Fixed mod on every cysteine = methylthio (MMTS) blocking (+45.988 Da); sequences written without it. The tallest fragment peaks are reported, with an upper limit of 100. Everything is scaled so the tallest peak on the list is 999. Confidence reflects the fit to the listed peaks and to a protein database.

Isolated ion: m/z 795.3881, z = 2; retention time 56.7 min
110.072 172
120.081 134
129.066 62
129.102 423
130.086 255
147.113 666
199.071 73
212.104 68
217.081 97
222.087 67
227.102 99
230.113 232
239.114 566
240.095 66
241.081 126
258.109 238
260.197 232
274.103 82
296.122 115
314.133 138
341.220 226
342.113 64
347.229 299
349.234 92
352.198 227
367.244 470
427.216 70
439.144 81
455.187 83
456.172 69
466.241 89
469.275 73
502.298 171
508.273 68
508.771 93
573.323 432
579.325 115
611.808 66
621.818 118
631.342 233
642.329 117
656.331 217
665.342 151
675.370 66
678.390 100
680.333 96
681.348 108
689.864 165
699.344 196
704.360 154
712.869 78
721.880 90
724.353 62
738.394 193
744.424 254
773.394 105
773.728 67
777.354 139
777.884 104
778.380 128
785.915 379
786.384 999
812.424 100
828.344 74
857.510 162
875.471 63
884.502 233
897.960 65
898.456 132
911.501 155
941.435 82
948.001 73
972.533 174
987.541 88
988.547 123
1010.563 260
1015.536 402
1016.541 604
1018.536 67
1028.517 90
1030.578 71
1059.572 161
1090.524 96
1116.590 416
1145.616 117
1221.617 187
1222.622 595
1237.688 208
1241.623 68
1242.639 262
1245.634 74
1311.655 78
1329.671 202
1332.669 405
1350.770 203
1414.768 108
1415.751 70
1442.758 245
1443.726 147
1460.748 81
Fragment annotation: 129.102 (y_1-18); 130.086 (y_1-17); 147.113 (y_1); 230.113 (a_2); 240.095 (b_2-18); 241.081 (b_2-17); 258.109 (b_2); 260.197 (y_2); 274.103 (SEG internal); 456.172 (b_4-18); 502.298 (y_4); 631.342 (y_5); 744.424 (y_6); 786.384 (precursor-18^2+); 828.344 (b_8-18); 857.510 (y_7); 972.533 (y_8); 1059.572 (y_9); 1116.590 (y_10); 1245.634 (y_11); 1332.669 (y_12)
Candidates, best first:
#1 QESEGSDLLENQIK (99%)
Mods: none; Cleavages seen: 11 of 13; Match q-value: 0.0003; Taxon: Rattus norvegicus

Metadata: Sample: Rattus norvegicus. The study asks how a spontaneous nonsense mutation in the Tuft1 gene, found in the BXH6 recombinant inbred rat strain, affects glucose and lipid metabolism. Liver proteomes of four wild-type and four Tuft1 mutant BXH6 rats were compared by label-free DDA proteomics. Experimental condition: strain: BXH6 recombinant inbred; material: liver; genotype: wild type. The digest was prepared with trypsin. Instrument: Orbitrap Exploris 480 (fragmentation by HCD).